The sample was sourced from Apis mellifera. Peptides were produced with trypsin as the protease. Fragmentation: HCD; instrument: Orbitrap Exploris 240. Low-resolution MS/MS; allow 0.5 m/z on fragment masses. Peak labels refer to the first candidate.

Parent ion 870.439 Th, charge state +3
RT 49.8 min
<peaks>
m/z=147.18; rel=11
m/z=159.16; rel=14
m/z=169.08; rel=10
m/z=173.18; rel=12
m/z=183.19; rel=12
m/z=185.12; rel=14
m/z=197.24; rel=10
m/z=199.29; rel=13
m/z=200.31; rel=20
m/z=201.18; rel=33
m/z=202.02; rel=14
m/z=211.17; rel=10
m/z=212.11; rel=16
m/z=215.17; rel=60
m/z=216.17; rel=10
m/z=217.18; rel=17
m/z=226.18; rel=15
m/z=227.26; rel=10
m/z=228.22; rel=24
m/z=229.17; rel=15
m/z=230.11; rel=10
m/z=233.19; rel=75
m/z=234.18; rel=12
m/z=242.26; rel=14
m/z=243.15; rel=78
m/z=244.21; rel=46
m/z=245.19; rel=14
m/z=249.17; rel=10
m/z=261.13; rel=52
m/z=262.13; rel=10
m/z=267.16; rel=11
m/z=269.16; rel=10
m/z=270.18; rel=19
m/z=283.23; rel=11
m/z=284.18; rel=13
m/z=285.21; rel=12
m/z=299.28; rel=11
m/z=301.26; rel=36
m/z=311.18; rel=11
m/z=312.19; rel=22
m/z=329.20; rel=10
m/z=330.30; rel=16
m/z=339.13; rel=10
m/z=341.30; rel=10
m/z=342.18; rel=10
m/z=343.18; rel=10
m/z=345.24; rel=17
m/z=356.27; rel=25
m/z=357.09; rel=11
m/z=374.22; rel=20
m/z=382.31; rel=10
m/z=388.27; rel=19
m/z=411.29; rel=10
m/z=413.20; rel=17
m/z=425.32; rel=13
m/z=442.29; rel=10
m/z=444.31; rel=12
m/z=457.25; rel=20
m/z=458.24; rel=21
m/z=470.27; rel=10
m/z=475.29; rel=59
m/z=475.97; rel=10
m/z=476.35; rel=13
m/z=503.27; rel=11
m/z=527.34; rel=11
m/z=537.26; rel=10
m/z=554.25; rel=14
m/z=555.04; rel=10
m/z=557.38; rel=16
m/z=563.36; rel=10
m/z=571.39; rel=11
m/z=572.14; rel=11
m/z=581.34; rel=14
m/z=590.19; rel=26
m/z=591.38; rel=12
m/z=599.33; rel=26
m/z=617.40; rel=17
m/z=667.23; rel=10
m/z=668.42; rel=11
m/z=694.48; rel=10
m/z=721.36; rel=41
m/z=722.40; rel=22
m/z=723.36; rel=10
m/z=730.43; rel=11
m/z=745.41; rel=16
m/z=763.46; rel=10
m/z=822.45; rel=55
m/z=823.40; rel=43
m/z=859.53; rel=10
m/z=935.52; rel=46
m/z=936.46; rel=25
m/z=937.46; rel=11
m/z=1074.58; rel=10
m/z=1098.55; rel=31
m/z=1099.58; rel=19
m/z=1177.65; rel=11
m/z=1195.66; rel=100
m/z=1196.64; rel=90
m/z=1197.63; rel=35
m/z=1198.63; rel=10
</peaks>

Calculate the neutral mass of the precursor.
Mass (neutral) 2608.295 Da, computed as (m/z − 1.00728) × 3.

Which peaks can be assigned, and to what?
147.18 [y1], 244.21 [y2], 301.26 [y3], 388.27 [y4], 475.29 [y5], 721.36 [y7], 822.45 [y8], 935.52 [y9], 1098.55 [y10], 1195.66 [y11], 243.15 [b2], 356.27 [b3], 617.40 [b6], 730.43 [b7], 1074.58 [b10], 283.23 [y3-18], 284.18 [y3-17], 457.25 [y5-18], 458.24 [y5-17], 425.32 [b4-18], 599.33 [b6-18], 215.17 [a2], 722.40 [y7 iso1], 936.46 [y9 iso1], 1099.58 [y10 iso1], 1196.64 [y11 iso1]

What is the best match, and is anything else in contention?
IELSSSLQTDINLPYLTMDSSGPK (99%)

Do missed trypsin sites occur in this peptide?
Zero.

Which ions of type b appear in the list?
b2, b3, b6, b7 and b10.

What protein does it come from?
Heat shock protein cognate 5 (408605, A0A7M6ULL9), residues 323 to 346.